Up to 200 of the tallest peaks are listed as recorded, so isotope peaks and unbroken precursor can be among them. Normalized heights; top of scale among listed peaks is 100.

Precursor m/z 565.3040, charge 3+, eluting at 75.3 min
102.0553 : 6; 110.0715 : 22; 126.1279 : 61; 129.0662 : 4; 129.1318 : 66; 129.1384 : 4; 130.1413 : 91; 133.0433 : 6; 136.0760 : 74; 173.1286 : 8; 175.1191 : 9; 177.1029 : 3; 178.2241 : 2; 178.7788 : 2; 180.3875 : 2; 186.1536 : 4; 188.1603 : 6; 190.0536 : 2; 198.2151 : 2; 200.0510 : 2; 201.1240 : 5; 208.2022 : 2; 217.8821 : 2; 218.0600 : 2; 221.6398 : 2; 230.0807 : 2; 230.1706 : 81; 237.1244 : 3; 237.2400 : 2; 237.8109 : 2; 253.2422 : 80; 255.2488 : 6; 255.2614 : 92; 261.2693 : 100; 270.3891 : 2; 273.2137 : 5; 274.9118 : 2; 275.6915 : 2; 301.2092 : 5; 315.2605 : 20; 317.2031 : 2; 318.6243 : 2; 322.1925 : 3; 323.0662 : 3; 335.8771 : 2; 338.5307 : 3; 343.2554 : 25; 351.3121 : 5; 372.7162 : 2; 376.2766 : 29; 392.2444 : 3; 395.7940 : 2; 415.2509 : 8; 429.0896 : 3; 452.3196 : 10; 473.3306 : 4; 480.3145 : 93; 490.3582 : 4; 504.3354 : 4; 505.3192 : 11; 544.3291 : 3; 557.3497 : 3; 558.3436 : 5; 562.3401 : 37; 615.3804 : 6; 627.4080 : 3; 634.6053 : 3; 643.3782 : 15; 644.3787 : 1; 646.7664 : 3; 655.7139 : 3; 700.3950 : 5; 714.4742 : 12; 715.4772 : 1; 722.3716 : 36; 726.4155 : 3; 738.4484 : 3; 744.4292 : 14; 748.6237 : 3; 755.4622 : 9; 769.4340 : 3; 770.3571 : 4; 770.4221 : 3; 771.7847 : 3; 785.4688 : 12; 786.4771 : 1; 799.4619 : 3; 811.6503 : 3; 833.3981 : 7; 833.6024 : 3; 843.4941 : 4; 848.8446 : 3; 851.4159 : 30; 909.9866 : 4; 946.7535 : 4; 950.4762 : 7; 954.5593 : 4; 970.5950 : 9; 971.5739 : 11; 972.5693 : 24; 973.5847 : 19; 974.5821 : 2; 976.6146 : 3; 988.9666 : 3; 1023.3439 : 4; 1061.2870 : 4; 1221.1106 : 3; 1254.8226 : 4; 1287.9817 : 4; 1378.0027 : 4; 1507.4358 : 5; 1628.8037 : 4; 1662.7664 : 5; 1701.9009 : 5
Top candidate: (+229.16)-IHYTVEC(+57.02)GEK(+229.16)
Reliability: confident
Modifications: a TMT 6/10/11-plex tag on the N-terminus, carbamidomethylation on C7 and a TMT 6/10/11-plex tag on K10
Molecular formula: C69[13C]8H122N16[15N]2O22S
Calculated monoisotopic mass: 1692.8911 Da
Precursor mass error: -0.5 ppm
Bonds covered: 9 of 9
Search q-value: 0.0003
Protein: Nesprin-1 (MGAL_10B088968, A0A8B6F2T3)
Neutral mass: 1692.890 Da
Order taken from the database: none
Marked peaks: 480.3145 b2; 130.1413 reporter; 230.1706 cleaved tag; 136.0760 immonium Y; 129.1318 reporter; 126.1279 reporter; 562.3401 y3; 722.3716 y4; 851.4159 y5; 376.2766 y1; 343.2554 b1; 110.0715 immonium H; 315.2605 a1; 643.3782 b3; 744.4292 b4; 505.3192 y2; 452.3196 a2; 950.4762 y6; 833.3981 y5-H2O; 133.0433 immonium C(cam); 615.3804 a3; 102.0553 immonium E; 129.1384 reporter; 843.4941 b5; 322.1925 b3++; 726.4155 b4-H2O; 544.3291 y3-H2O; 372.7162 b4++; 644.3787 b3 iso1

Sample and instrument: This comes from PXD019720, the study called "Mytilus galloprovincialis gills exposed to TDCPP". The sample was obtained from Mytilus galloprovincialis. Proteins were subjected to digestion with trypsin. Instrument for these spectra: LTQ Orbitrap Elite.